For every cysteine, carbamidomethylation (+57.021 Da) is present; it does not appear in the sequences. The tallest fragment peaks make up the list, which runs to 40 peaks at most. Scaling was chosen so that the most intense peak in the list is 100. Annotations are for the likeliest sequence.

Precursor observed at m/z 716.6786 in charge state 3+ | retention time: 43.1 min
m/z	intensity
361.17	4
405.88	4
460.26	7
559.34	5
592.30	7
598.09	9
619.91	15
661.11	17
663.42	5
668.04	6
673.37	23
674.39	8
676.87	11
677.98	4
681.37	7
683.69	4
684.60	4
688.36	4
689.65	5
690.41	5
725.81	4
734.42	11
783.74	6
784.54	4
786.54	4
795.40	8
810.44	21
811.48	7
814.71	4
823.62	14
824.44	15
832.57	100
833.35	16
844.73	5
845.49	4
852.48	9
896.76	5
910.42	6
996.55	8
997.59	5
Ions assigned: 361.17 (y3); 405.88 (y7^2); 460.26 (y4); 559.34 (y5); 598.09 (y15^3); 619.91 (y10^2); 673.37 (y6); 674.39 (y6 13C); 681.37 (b7); 734.42 (y12^2); 795.40 (b8); 810.44 (y7); 811.48 (y7 13C); 823.62 (y14-H2O^2); 832.57 (y14^2); 910.42 (b9); 996.55 (y8)
Proposed peptide: GN[-17.0265]SDKPVNDNQWHNVVVSR, 0.70; anything else, 0.30
Precursor neutral mass: 2147.014 Da

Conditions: The study's record names Mus musculus and Rattus norvegicus. The sample: material: brain membrane fraction; treatment: affinity purification with anti-TAFA1; method: Orbitrap Elite, CID top10. Digestion of the proteins employed trypsin. Fragmentation used: CID. Low-resolution MS/MS; allow 0.5 m/z on fragment masses.